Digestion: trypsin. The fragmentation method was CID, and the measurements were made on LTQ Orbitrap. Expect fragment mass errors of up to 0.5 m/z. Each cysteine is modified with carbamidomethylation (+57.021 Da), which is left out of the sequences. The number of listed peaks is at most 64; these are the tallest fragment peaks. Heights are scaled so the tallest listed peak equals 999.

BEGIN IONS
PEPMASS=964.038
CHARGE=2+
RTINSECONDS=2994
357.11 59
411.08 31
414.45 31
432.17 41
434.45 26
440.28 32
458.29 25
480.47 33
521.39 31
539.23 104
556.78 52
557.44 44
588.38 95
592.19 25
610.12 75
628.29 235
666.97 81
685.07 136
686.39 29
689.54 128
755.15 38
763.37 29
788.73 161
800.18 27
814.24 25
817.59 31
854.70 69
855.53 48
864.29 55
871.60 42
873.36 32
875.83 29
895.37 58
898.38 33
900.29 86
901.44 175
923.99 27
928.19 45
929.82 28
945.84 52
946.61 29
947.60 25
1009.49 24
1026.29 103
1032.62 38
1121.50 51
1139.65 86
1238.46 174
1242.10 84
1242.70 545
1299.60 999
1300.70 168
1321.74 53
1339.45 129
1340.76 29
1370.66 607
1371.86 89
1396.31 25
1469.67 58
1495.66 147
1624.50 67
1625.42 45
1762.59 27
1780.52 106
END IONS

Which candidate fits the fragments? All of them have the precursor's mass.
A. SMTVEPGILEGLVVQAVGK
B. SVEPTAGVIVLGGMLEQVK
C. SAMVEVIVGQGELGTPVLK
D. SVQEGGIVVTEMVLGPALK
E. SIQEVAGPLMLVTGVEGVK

Best fit: E
b and y ions that find a matching peak: 6 for A, 2 for B, 4 for C, 2 for D and 26 for E.

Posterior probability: 99%
Peak assignments: 432.17 = y4, 588.38 = y6, 689.54 = y7, 901.44 = y9, 1032.62 = y10, 1242.70 = y12, 1299.60 = y13, 1370.66 = y14, 1469.67 = y15, 458.29 = b4, 628.29 = b6, 685.07 = b7, 895.37 = b9, 1026.29 = b10, 1139.65 = b11, 1238.46 = b12, 1339.45 = b13, 1495.66 = b15, 440.28 = b4-H2O, 539.23 = b5-H2O, 610.12 = b6-H2O, 1009.49 = b10-NH3, 1121.50 = b11-H2O, 1321.74 = b13-H2O, 1300.70 = y13+i